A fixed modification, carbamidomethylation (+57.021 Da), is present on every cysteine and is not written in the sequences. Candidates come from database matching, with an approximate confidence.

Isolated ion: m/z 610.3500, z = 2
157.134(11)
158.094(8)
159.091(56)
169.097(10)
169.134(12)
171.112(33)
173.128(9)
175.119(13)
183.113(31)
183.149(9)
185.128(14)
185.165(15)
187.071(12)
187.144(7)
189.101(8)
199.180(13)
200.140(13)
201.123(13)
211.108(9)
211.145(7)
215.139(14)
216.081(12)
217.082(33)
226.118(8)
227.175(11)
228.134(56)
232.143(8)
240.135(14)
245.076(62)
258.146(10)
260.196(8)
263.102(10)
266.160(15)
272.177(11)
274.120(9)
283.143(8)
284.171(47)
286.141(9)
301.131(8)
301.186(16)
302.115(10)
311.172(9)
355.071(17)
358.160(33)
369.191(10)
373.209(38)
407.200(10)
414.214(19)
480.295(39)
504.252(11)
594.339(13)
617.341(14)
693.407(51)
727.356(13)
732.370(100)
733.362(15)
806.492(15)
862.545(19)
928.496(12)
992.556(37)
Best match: INWIVNPVHK
Confidence: confident, 99%
PTMs: none; Formula: C58H90N16O13; Theoretical neutral mass: 1218.6873 Da; Error: -1.5 ppm; Cleavages seen: 6 of 9; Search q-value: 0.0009; Protein: Ribosomal protein L15 (RL15, B8BS57); Position in protein: 148-157; Residues whose order the peaks leave open: I1-N2, P7-V8, H9-K10
Ion assignments:
159.091: immonium W
200.140: a2
211.108: b2-NH3
228.134: b2
266.160: y2-H2O
284.171: y2
311.172: int. VNP
414.214: b3
480.295: y4
594.339: y5
693.407: y6
806.492: y7
992.556: y8

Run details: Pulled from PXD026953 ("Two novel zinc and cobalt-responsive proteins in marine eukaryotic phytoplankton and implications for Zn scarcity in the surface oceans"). Recorded for this sample: organism: Thalassiosira pseudonana; strain: CCMP1335; material: whole cells; treatment: cobalt added (no zinc); time: log phase; medium: EDTA-buffered trace metal seawater medium. Proteins were digested with trypsin. Data acquired on Q Exactive.